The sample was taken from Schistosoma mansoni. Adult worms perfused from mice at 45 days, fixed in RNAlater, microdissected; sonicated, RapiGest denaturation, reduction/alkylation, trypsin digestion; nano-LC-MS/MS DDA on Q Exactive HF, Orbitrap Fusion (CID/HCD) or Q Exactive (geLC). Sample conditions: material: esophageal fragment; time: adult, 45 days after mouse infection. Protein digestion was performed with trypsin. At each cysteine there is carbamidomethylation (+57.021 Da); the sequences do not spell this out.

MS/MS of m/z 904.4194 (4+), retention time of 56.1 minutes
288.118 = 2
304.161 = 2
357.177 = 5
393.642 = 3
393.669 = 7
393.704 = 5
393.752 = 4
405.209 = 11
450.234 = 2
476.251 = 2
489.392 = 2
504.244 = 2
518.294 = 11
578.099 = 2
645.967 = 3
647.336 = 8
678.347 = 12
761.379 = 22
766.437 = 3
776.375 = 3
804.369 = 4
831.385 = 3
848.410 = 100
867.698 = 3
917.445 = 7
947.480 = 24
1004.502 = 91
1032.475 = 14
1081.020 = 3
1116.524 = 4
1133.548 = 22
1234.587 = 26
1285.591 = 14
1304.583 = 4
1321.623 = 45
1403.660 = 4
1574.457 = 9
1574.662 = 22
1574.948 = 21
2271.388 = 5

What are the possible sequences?
- LENFYHLDKENDSSSCLQISTEGVSNELTER 0.99

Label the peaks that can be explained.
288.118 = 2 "int(TEG)"
304.161 = 2 "y2"
357.177 = 5 "b3"
393.642 = 3 "n/a"
393.669 = 7 "n/a"
393.704 = 5 "n/a"
393.752 = 4 "n/a"
405.209 = 11 "y3"
450.234 = 2 "n/a"
476.251 = 2 "a4"
489.392 = 2 "n/a"
504.244 = 2 "b4"
518.294 = 11 "y4"
578.099 = 2 "n/a"
645.967 = 3 "n/a"
647.336 = 8 "y5"
678.347 = 12 "n/a"
761.379 = 22 "y6"
766.437 = 3 "n/a"
776.375 = 3 "a6"
804.369 = 4 "b6"
831.385 = 3 "y7-NH3"
848.410 = 100 "y7"
867.698 = 3 "n/a"
917.445 = 7 "b7"
947.480 = 24 "y8"
1004.502 = 91 "y9"
1032.475 = 14 "b8"
1081.020 = 3 "n/a"
1116.524 = 4 "y10-NH3"
1133.548 = 22 "y10"
1234.587 = 26 "y11"
1285.591 = 14 "n/a"
1304.583 = 4 "n/a"
1321.623 = 45 "y12"
1403.660 = 4 "b11"
1574.457 = 9 "n/a"
1574.662 = 22 "n/a"
1574.948 = 21 "n/a"
2271.388 = 5 "n/a"

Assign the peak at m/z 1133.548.
m/z 1133.548 is y10: the last 10 residues (EGVSNELTER), charge 1+.

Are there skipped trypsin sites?
1 in total, after K9.